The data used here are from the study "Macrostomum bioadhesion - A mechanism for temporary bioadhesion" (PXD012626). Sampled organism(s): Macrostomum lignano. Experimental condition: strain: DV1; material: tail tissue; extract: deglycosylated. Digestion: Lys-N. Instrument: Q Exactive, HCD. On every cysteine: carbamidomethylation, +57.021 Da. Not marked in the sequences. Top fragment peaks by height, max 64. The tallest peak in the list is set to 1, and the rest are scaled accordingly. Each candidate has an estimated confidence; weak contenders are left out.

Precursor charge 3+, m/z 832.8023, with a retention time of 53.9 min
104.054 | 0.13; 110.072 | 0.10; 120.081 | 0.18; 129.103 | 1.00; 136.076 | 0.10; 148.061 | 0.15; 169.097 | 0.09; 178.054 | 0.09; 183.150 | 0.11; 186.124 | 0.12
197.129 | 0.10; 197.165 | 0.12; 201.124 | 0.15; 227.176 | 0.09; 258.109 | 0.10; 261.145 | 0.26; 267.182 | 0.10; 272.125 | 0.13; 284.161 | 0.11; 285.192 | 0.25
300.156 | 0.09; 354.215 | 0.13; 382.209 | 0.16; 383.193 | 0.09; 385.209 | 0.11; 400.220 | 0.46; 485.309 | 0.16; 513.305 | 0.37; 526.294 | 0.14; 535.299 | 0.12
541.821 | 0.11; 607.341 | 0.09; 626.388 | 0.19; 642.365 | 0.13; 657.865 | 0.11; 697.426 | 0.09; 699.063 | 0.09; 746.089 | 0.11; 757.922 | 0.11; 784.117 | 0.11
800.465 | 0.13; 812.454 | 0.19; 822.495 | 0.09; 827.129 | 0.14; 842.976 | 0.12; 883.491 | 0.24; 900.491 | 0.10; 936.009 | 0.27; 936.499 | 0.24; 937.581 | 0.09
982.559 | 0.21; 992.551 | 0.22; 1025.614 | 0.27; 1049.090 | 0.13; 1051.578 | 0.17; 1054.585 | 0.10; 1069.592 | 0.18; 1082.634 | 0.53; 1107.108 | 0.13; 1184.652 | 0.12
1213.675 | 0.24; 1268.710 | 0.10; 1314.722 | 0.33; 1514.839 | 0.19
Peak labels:
imm(M): 104.05
y1: 148.06
b2-NH3: 169.10
b2: 186.12
internal SI: 201.12
internal IL: 227.18
internal ADA: 258.11
y2: 261.15
b3-H2O: 267.18
internal GVD: 272.13
b3: 285.19
internal LAD: 300.16
b4-H2O: 382.21
b4-NH3: 383.19
internal GVDI: 385.21
b4: 400.22
a5: 485.31
b5: 513.31
b11-H2O²⁺: 526.29
b11²⁺: 535.30
y10²⁺: 541.82
y11²⁺: 607.34
b6: 626.39
b13²⁺: 642.37
y12²⁺: 657.87
b7: 697.43
y14²⁺: 757.92
y7: 800.47
b8: 812.45
parent-NH3³⁺: 827.13
y16²⁺: 842.98
b9: 883.49
y17²⁺: 900.49
y18²⁺: 936.01
b10: 982.56
y19²⁺: 992.55
y9: 1025.61
y20²⁺: 1049.09
b11-H2O: 1051.58
b11: 1069.59
y10: 1082.63
y23²⁺: 1184.65
y11: 1213.68
y12: 1314.72
y14: 1514.84
Peptide: KGVDILADAVSITMGPKGRNVILE
Match probability: 0.99
Mods: none; Precursor error: +2.8 ppm; Bonds covered: 18 of 23; Precursor neutral mass: 2495.385 Da; Residues the ladder does not order: P16-K17, G18-I22